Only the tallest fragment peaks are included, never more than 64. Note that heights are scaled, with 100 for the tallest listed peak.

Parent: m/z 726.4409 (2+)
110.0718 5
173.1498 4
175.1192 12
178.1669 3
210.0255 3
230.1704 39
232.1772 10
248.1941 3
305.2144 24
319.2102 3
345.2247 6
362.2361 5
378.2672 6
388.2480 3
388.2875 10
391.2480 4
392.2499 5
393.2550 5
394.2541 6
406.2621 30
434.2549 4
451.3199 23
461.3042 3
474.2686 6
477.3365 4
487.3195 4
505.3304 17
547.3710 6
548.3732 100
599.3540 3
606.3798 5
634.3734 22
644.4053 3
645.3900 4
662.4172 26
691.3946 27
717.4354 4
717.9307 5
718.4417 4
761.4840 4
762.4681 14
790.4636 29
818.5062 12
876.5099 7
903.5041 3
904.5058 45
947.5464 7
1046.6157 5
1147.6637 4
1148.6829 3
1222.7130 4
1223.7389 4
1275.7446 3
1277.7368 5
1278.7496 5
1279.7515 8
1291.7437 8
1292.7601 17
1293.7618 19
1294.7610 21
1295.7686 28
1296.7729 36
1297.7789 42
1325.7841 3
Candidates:
1. [+304.2071]-TVEGVNPK[+304.2071] [99%]
PTMs: a TMTpro tag on the N-terminus and a TMTpro tag on K8
Precursor error: +2.2 ppm
Share of listed intensity explained: 54%
Cleavages seen: 7 of 7
Precursor neutral mass: 1450.867 Da
Residues whose order the peaks leave open: none
What each peak is: 305.2144 -> whole tag, 378.2672 -> a1, 406.2621 -> b1, 451.3199 -> y1, 477.3365 -> a2, 487.3195 -> b2-H2O, 505.3304 -> b2, 548.3732 -> y2, 606.3798 -> a3, 634.3734 -> b3, 644.4053 -> y3-H2O, 645.3900 -> y3-NH3, 662.4172 -> y3, 691.3946 -> b4, 717.4354 -> precursor-H2O²⁺, 717.9307 -> precursor-NH3²⁺, 761.4840 -> y4, 762.4681 -> a5, 790.4636 -> b5, 818.5062 -> y5, 876.5099 -> a6, 904.5058 -> b6, 947.5464 -> y6, 1046.6157 -> y7

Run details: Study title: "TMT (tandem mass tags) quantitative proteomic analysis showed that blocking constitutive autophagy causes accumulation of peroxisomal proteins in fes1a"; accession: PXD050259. The specimen is from Arabidopsis thaliana. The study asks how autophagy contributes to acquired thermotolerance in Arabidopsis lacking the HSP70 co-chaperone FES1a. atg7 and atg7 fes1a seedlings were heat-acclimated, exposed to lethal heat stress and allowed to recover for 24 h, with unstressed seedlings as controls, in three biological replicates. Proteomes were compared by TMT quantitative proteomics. Sample conditions: material: seedlings; medium: MS solid medium. Protease for the digest: trypsin. Instrument: Q Exactive HF (fragmentation by HCD).